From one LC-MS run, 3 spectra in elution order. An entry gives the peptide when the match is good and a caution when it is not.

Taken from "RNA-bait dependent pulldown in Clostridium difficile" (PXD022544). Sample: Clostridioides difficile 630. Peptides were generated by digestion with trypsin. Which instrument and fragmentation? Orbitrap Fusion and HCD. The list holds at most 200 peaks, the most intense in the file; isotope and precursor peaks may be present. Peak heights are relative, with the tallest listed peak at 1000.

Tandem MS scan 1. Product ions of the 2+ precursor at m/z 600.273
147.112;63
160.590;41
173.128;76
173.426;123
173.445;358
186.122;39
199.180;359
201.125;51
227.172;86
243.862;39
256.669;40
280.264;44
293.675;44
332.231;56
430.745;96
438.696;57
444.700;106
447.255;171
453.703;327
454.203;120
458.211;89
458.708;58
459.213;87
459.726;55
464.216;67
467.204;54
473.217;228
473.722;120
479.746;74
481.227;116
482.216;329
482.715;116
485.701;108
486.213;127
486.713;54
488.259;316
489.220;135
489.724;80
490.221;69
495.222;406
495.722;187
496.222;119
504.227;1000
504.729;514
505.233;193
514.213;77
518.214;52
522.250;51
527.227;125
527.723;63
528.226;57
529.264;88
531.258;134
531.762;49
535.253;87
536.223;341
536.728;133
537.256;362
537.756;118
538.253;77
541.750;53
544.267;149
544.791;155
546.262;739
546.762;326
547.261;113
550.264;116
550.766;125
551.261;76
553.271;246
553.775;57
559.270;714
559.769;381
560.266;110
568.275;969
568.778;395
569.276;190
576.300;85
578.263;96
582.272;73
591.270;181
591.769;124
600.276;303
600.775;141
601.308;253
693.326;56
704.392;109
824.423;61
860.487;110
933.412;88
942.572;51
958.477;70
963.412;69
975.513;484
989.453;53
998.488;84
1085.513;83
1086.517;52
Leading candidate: no reliable match
Measured neutral mass: 1198.531 Da

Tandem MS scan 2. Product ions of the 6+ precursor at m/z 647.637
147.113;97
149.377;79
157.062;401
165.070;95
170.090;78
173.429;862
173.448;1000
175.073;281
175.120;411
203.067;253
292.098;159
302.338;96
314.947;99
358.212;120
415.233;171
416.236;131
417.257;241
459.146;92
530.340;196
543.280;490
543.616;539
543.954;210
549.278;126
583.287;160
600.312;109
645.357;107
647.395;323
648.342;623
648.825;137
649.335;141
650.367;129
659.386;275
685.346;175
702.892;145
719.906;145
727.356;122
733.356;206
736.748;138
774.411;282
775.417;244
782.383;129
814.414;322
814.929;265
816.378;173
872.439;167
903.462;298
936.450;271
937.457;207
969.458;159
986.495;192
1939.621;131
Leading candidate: no reliable match
Measured neutral mass: 3879.778 Da

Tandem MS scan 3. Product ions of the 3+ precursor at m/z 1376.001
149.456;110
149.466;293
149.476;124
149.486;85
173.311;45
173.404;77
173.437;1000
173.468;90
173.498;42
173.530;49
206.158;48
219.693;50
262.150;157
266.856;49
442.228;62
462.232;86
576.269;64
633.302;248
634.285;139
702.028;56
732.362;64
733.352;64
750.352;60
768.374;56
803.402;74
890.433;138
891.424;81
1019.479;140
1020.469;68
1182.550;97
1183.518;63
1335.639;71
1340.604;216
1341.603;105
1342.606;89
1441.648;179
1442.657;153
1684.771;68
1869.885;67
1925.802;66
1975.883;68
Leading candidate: no reliable match
Measured neutral mass: 4124.981 Da